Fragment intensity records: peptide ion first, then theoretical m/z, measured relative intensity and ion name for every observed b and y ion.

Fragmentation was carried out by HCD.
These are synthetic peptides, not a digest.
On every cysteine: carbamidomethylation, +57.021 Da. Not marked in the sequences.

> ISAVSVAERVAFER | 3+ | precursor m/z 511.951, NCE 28
[175.119] 3 y1
[201.123] 9 b2
[272.160] 2 b3
[371.229] 1 b4
[389.222] 1 y6^2
[453.743] 1 y7^2
[489.262] 3 y8^2
[522.267] 1 y4
[538.796] 4 y9^2
[582.312] 34 y10^2
[621.336] 1 y5
[631.846] 23 y11^2
[667.365] 67 y12^2
[710.881] 100 y13^2

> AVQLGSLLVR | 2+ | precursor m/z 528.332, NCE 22
[171.113] 23 b2
[175.119] 5 y1
[274.187] 13 y2
[299.171] 75 b3
[322.708] 1 y6^2
[387.271] 13 y3
[412.255] 25 b4
[443.279] 74 y8^2
[469.277] 8 b5
[492.814] 6 y9^2
[500.355] 9 y4
[556.309] 3 b6
[587.388] 17 y5
[644.409] 100 y6
[669.393] 1 b7
[757.493] 65 y7
[782.477] 3 b8
[881.545] 1 b9
[885.552] 33 y8

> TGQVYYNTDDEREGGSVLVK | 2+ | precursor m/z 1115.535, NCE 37
[147.113] 19 y1
[159.076] 10 b2
[246.181] 15 y2
[287.135] 100 b3
[386.203] 24 b4
[549.267] 5 b5
[944.552] 11 y9
[1073.595] 27 y10
[1188.622] 13 y11
[1303.649] 6 y12
[1404.697] 11 y13
[1518.740] 13 y14
[1681.803] 15 y15
[1844.866] 16 y16

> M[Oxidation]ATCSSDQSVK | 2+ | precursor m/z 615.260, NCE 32
[147.113] 40 y1
[219.080] 100 b2
[246.181] 6 y2
[320.127] 15 b3
[333.213] 17 y3
[461.272] 21 y4
[506.224] 9 y9^2
[576.299] 10 y5
[663.331] 27 y6
[750.363] 57 y7
[910.393] 67 y8
[1011.441] 84 y9
[1082.478] 12 y10

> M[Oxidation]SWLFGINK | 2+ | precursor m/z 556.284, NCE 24
[147.113] 18 y1
[235.075] 58 b2
[261.156] 53 y2
[374.240] 5 y3
[421.154] 61 b3
[431.261] 54 y4
[439.250] 7 y7^2
[534.238] 20 b4
[578.330] 100 y5
[681.307] 9 b5
[691.414] 95 y6
[738.328] 6 b6
[851.412] 8 b7
[877.493] 80 y7
[964.525] 28 y8

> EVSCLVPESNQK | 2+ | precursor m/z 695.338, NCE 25
[147.113] 1 y1
[229.118] 5 b2
[275.171] 1 y2
[316.150] 1 b3
[351.674] 1 y6^2
[389.214] 1 y3
[401.209] 1 y7^2
[476.181] 2 b4
[476.246] 4 y4
[537.766] 1 y9^2
[581.282] 3 y10^2
[589.265] 11 b5
[605.289] 1 y5
[630.816] 1 y11^2
[688.333] 8 b6
[702.342] 100 y6
[801.410] 21 y7
[914.494] 9 y8
[1074.525] 4 y9
[1161.557] 11 y10
[1243.562] 1 b11